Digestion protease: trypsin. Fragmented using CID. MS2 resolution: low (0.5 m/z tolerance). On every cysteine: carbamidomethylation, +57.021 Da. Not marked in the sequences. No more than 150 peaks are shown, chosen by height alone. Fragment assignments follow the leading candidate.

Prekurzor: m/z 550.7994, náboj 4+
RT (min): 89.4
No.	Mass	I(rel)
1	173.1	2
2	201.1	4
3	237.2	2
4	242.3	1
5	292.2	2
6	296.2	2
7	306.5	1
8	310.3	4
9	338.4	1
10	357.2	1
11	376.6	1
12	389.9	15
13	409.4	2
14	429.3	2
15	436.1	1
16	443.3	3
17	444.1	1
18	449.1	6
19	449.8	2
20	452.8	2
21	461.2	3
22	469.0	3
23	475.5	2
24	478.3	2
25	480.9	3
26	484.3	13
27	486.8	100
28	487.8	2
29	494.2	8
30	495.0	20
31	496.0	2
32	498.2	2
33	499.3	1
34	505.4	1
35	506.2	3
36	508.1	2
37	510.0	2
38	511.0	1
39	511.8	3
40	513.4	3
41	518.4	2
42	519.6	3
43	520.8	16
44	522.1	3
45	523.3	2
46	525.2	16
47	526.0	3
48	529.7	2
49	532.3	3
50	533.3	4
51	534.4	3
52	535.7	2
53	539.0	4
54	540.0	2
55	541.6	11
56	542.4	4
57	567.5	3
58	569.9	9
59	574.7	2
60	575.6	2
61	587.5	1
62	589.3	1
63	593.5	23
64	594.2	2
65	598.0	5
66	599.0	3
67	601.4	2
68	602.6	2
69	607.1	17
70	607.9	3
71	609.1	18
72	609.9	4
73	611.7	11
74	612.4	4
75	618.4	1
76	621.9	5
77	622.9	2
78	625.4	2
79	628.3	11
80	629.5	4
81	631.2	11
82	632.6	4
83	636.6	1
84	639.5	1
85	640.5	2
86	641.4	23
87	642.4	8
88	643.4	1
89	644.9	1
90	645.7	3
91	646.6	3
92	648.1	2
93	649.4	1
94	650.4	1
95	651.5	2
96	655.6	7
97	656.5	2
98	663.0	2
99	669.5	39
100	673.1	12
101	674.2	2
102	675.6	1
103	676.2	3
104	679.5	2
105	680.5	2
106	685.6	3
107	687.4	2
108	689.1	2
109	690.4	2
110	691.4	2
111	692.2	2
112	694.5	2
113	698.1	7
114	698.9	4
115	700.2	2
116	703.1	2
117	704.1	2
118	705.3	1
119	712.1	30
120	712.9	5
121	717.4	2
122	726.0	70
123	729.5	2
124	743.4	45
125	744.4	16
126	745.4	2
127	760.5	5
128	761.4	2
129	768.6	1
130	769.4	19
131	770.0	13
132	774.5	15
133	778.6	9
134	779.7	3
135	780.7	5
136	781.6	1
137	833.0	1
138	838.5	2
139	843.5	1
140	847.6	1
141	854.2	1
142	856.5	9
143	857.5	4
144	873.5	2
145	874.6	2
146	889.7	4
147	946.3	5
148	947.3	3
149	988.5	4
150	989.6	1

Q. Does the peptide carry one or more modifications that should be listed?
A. No.

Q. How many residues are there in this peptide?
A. Length: 18 residues.

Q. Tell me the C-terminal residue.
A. K = lysine.

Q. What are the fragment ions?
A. 310.3 y2 +YK | 641.4 y5 +FAI | 778.6 y6 +H | 389.9 y6(2+) | 988.5 y8 +PI | 495.0 y8(2+) | 609.1 y10(2+) +DI | 673.1 y11(2+) +K | 486.8 y12(3+) +L | 525.2 y13(3+) +D | 513.4 b4 | 628.3 b5 +D | 743.4 b6 +D | 856.5 b7 +L | 607.1 b10(2+) +KDI | 712.1 b12(2+) +PI | 520.8 b13(3+) +H | 569.9 b14(3+) +F | 593.5 b15(3+) +A | 631.2 b16(3+) +I | 629.5 b5 M+1 | 642.4 y5 M+1 | 744.4 b6 M+1 | 779.7 y6 M+1 | 857.5 b7 M+1 | 989.6 y8 M+1

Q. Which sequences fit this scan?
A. LRENDDLKDIPIHFAIYK - 0.99

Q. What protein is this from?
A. CamS sex pheromone cAM373 (camS, A0A0H3KHJ9), residues 232 to 249.